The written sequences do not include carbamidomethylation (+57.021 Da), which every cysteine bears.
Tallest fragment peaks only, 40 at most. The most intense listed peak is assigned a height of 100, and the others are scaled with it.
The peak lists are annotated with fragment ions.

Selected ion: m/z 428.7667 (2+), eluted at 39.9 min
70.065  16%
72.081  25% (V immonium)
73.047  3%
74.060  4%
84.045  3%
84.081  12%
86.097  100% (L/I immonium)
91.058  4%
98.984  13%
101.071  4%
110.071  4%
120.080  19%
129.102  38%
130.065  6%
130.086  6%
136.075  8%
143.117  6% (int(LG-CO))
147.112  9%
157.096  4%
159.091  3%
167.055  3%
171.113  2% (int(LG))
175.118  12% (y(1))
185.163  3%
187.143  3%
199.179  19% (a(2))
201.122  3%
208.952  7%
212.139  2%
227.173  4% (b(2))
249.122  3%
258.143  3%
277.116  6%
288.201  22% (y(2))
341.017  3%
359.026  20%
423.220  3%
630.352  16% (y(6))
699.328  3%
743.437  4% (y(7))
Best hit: ILGAVDLR
Match probability: 75%
Other candidates: something unlisted, 25%
Precursor neutral mass: 855.519 Da

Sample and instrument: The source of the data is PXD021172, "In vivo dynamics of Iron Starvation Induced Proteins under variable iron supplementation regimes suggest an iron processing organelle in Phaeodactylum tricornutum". Biological source: Phaeodactylum tricornutum. Digestion of the proteins employed trypsin. The peptides were measured on Q Exactive Plus.